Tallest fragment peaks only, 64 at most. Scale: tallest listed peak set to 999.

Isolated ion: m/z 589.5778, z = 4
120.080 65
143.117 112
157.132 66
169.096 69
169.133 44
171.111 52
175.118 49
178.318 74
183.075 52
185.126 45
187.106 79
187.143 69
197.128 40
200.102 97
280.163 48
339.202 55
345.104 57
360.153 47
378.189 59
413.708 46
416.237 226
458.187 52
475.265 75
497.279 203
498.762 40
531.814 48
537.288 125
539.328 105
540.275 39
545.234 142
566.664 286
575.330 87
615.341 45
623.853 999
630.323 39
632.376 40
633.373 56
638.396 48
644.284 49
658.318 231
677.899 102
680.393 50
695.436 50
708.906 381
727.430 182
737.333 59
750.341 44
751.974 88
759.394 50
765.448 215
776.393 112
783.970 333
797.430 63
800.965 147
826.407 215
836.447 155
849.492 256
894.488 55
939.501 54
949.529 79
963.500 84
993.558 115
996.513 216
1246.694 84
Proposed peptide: PFDGQLPALGLPSIIGNKPHQR (confident, 99%)
PTMs: none
Elemental formula: C107H171N31O29
Monoisotopic mass: 2354.2859 Da
Intensity explained: 63%
Bonds covered: 14 of 21
Protein match: Acetyl-CoA carboxylase (FGENESH: predicted gene_1.238, A0A0K3C6V6)
Location: 780-801
Residues whose order the peaks leave open: P1-D3, G4-Q5, G16-K18, P19-Q21
Peak assignments:
120.080 65 imm(F)
143.117 112 internal LG-CO
157.132 66 internal AL-CO
169.096 69 internal PA
169.133 44 none
171.111 52 internal LG
175.118 49 y(1)
178.318 74 none
183.075 52 none
185.126 45 internal AL
187.106 79 none
187.143 69 none
197.128 40 none
200.102 97 none
280.163 48 none
339.202 55 internal QLP
345.104 57 none
360.153 47 b(3)
378.189 59 none
413.708 46 none
416.237 226 y(11)+++
458.187 52 none
475.265 75 y(8)++
497.279 203 none
498.762 40 none
531.814 48 y(9)++
537.288 125 y(4)
539.328 105 none
540.275 39 none
545.234 142 b(5)
566.664 286 y(16)+++
575.330 87 y(10)++
615.341 45 y(11)-NH3++
623.853 999 y(11)++
630.323 39 a(6)
632.376 40 none
633.373 56 none
638.396 48 none
644.284 49 none
658.318 231 b(6)
677.899 102 none
680.393 50 y(12)++
695.436 50 none
708.906 381 y(13)++
727.430 182 none
737.333 59 none
750.341 44 none
751.974 88 none
759.394 50 none
765.448 215 y(14)++
776.393 112 none
783.970 333 none
797.430 63 none
800.965 147 y(15)++
826.407 215 b(8)
836.447 155 y(7)
849.492 256 y(16)++
894.488 55 none
939.501 54 none
949.529 79 y(8)
963.500 84 none
993.558 115 none
996.513 216 b(10)
1246.694 84 y(11)

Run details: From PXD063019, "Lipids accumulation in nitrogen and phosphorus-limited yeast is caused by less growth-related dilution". Species in the dataset: Yarrowia lipolytica and Rhodotorula toruloides. Sample conditions: strain: IFO0880; material: cells; method: label-free data-dependent acquisition, Orbitrap Fusion Lumos. Protein cleavage by trypsin. MS2 fragmentation method: HCD.